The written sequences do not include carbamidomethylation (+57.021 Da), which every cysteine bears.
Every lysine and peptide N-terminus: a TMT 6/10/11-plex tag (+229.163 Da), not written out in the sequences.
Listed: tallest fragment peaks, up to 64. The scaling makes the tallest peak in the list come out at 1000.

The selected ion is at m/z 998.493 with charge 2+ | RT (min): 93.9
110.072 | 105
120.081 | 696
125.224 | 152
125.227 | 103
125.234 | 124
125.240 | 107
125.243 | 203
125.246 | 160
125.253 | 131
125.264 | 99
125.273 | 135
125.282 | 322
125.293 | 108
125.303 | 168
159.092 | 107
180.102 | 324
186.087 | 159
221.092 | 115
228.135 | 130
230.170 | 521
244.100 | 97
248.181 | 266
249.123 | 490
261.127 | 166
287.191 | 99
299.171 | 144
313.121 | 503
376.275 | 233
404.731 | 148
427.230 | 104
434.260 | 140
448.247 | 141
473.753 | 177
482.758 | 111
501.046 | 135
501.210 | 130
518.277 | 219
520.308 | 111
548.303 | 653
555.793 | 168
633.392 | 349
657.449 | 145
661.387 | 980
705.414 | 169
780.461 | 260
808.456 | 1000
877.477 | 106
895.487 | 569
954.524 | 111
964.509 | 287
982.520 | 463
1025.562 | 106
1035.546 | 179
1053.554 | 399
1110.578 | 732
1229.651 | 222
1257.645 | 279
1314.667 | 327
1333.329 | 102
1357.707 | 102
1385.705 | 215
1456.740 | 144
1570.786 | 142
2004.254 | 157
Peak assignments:
* 313.12 = y(2) +M(ox)F
* 287.19 = b(1) +G
* 434.26 = b(2) +F
* 548.30 = b(3) +N
* 661.39 = b(4) +L
* 808.46 = b(5) +F
* 895.49 = b(6) +S
* 982.52 = b(7) +S
* 1053.55 = b(8) +A
* 1110.58 = b(9) +G
* 1257.65 = b(10) +F
* 1314.67 = b(11) +G
* 1385.71 = b(12) +A
* 1456.74 = b(13) +A
* 1570.79 = b(14) +N
* 249.12 = y(2)-CH4SO
* 877.48 = b(6)-H2O
* 964.51 = b(7)-H2O
* 1035.55 = b(8)-H2O
* 520.31 = a(3)
* 633.39 = a(4)
* 780.46 = a(5)
* 954.52 = a(7)
* 1025.56 = a(8)
* 1229.65 = a(10)
* 1357.71 = a(12)
* 186.09 = internal AN
* 228.14 = internal NL
* 261.13 = internal LM(ox)
* 299.17 = internal ANL
* 120.08 = immonium F
* 230.17 = whole tag
Call: GFNLFSSAGFGAANLM(ox)F
Confidence in the match: confident, 99%
PTMs: oxidation on M16
Calculated mass: 1994.9763 Da
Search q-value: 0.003
Peptide ends: one end was not made by the enzyme

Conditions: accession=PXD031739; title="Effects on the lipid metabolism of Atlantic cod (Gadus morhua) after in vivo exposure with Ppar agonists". The sample derives from Gadus morhua. Conditions of this sample: material: liver. enzyme=trypsin. Instrument: Q Exactive; fragmentation: HCD.